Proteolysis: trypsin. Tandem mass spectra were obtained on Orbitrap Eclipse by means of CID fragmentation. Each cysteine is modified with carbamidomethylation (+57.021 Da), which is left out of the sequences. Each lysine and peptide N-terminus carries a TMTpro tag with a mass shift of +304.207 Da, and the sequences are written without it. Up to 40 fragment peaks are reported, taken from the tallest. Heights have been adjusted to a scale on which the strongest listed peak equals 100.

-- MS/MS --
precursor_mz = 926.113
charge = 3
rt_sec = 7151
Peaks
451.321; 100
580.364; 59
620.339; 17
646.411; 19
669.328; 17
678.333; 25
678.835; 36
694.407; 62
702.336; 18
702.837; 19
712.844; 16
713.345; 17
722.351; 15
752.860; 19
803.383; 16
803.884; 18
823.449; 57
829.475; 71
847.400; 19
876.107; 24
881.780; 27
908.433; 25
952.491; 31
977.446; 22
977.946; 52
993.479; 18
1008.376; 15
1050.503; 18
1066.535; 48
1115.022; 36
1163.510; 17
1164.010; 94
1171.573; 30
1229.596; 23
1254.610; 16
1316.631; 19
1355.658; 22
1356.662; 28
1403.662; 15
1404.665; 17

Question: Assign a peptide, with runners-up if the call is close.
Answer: DILS[Phospho]NPFTTSSYNEENEK
Probability: 99%

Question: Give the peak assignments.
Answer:
- 451.321: y1
- 580.364: y2
- 646.411: b3
- 694.407: y3
- 702.336: y9++
- 702.837: y9++ isotope
- 752.860: y10++
- 803.383: y11++
- 803.884: y11++ isotope
- 823.449: y4
- 829.475: b5-H3PO4
- 952.491: y5
- 1066.535: y6
- 1171.573: b7
- 1229.596: y7
- 1254.610: b8-H2O
- 1316.631: y8
- 1355.658: b9-H2O
- 1356.662: b9-H2O isotope
- 1403.662: y9
- 1404.665: y9 isotope

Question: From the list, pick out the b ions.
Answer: b3 and b7.

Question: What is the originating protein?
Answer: Uncharacterized protein (PF3D7_0822900, Q8IB63), residues 472 to 489.

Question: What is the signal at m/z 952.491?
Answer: m/z 952.491 is y5: the last 5 residues (EENEK), charge 1+.

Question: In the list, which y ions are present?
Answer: y1, y2, y3, y4, y5, y6, y7, y8, y9, y10 and y11.